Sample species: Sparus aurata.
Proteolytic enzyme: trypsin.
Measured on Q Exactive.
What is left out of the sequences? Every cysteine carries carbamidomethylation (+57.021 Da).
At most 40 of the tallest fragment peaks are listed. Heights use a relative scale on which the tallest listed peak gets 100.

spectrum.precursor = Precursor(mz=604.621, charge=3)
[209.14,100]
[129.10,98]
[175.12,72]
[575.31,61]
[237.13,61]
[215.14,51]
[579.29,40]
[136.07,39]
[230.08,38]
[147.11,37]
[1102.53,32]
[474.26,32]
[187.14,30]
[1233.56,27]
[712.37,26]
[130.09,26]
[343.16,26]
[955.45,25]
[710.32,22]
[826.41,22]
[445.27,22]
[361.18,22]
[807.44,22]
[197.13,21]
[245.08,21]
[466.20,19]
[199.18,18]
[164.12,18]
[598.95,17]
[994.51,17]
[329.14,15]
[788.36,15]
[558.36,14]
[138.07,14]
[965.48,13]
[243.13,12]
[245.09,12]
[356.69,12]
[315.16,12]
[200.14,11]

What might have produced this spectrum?
HVDNIMFENHTIADR
Probability: 0.99

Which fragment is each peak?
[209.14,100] [a_2+]
[129.10,98] [?]
[175.12,72] [y_1+]
[575.31,61] [y_5+]
[237.13,61] [b_2+]
[215.14,51] [internal-TI]
[579.29,40] [b_5+]
[136.07,39] [?]
[230.08,38] [internal-DN]
[147.11,37] [?]
[1102.53,32] [y_9+]
[474.26,32] [y_4+]
[187.14,30] [internal-TI-CO]
[1233.56,27] [y_10+]
[712.37,26] [y_6+]
[130.09,26] [?]
[343.16,26] [internal-DNI]
[955.45,25] [y_8+]
[710.32,22] [b_6+]
[826.41,22] [y_7+]
[445.27,22] [?]
[361.18,22] [y_3+]
[807.44,22] [?]
[197.13,21] [internal-TI-H2O]
[245.08,21] [?]
[466.20,19] [b_4+]
[199.18,18] [?]
[164.12,18] [?]
[598.95,17] [prec-NH3+++]
[994.51,17] [?]
[329.14,15] [internal-VDN]
[788.36,15] [y_13++]
[558.36,14] [?]
[138.07,14] [?]
[965.48,13] [?]
[243.13,12] [?]
[245.09,12] [?]
[356.69,12] [y_6++]
[315.16,12] [?]
[200.14,11] [?]

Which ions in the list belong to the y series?
y1, y3, y4, y5, y6, y7, y8, y9, y10 and y13.

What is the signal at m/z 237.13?
mz=237.13; ion=b_2+; description=the first 2 residues (HV), charge 1+

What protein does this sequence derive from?
Nuclear protein localization protein 4 homolog (NPLOC4, A0A671XHQ0), residues 243 to 257.

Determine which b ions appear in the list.
b2, b4, b5 and b6.